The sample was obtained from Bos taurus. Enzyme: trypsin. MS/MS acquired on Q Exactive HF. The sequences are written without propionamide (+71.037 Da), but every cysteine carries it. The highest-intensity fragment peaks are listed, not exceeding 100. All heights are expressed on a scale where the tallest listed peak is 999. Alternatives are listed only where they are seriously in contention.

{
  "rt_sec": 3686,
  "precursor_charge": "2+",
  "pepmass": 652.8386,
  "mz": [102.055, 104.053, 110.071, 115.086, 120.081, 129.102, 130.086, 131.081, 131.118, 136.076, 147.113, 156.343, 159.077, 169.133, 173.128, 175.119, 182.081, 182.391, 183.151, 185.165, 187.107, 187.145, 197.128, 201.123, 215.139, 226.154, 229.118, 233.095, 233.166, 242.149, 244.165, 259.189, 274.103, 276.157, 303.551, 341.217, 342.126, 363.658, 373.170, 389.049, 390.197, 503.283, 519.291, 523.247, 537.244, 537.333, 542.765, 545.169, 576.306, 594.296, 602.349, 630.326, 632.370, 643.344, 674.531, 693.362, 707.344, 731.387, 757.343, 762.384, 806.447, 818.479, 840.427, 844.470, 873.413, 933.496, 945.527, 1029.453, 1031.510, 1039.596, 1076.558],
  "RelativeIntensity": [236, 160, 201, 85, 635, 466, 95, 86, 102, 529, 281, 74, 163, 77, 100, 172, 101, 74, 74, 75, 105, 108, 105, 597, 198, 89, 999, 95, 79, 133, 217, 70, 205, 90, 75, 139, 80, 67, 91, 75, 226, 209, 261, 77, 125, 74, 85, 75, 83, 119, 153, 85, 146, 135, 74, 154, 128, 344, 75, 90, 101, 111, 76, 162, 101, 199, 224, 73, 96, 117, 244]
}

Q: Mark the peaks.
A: 147.113 -> y1, 276.157 -> y2, 390.197 -> y3, 503.283 -> y4, 602.349 -> y5, 731.387 -> y6, 844.470 -> y7, 945.527 -> y8, 1076.558 -> y9, 229.118 -> b2, 129.102 -> y1-H2O, 130.086 -> y1-NH3, 373.170 -> y3-NH3, 594.296 -> y10-H2O(2+), 201.123 -> a2, 102.055 -> imm. E, 104.053 -> imm. M

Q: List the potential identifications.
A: VEMTLEVLNEK
Match confidence: 0.90